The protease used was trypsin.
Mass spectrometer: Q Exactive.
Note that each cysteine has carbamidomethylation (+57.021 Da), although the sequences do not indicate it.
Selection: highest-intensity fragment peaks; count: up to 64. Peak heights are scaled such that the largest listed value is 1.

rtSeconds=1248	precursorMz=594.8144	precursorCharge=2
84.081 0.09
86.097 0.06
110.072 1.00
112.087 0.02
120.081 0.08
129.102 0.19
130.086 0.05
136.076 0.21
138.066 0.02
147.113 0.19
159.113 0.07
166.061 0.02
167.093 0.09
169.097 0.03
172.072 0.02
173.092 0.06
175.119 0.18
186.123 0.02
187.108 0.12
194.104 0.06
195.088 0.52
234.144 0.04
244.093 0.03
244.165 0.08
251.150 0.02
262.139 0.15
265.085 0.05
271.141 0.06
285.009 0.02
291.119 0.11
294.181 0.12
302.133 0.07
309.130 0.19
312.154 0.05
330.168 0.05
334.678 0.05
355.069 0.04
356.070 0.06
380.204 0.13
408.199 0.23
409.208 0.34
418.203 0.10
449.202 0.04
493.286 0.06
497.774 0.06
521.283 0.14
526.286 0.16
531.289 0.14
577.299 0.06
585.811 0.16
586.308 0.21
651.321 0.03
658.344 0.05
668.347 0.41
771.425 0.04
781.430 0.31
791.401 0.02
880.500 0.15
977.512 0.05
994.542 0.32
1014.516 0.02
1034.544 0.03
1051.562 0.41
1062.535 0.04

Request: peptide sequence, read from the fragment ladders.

Precursor (2+) at m/z 594.8144: neutral mass 1187.614 Da.

y-ion series, C-terminus onward, starting at 19.018 (water plus a proton):
y1 175.119: +156.101 = R
y3 418.203: +243.084 = a gap (could be D + Q, or E + N, or G + W, in either order)
y4 531.289: +113.086 = L/I
y5 668.347: +137.058 = H
y6 781.430: +113.083 = L/I
y7 880.500: +99.070 = V
y8 994.542: +114.042 = N
y9 1051.562: +57.020 = G
The gap from the last y ion to the whole peptide (MH+) is 137.06, which corresponds to H

b series, read from the N-terminus, starting from a proton (1.007):
b2 195.088: +194.081 = a gap (could be G + H, in either order)
b3 309.130: +114.042 = N
b4 408.199: +99.069 = V
b5 521.283: +113.084 = L/I
b6 658.344: +137.061 = H
b7 771.425: +113.081 = L/I
b9 1014.516: +243.091 = a gap (could be D + Q, or E + N, or G + W, in either order)
End of the b ladder to MH+ - H2O: 156.09 = R

Reading, N- to C-terminus: HGNVLHL<gap 243.091>R (unresolved stretches are given as masses). Mass does not tell L from I, so L stands for either.

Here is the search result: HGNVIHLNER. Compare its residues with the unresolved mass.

The gap of 243.091 is NE, calculated 243.086.
Its calculated mass is 1187.616 Da, and the precursor gives 1187.614.

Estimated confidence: 99%
What each peak is:
86.097,imm(L/I)
110.072,imm(H)
112.087,imm(R-NH3)
167.093,a2
172.072,internal GN
175.119,y1
195.088,b2
244.093,internal NE
251.150,internal IH
271.141,internal GNV
291.119,b3-H2O
309.130,b3
334.678,y5++
380.204,a4
408.199,b4
418.203,y3
493.286,a5
497.774,y8++
521.283,b5
526.286,y9++
531.289,y4
585.811,precursor-H2O++
586.308,precursor-NH3++
651.321,y5-NH3
658.344,b6
668.347,y5
771.425,b7
781.430,y6
880.500,y7
977.512,y8-NH3
994.542,y8
1014.516,b9
1034.544,y9-NH3
1051.562,y9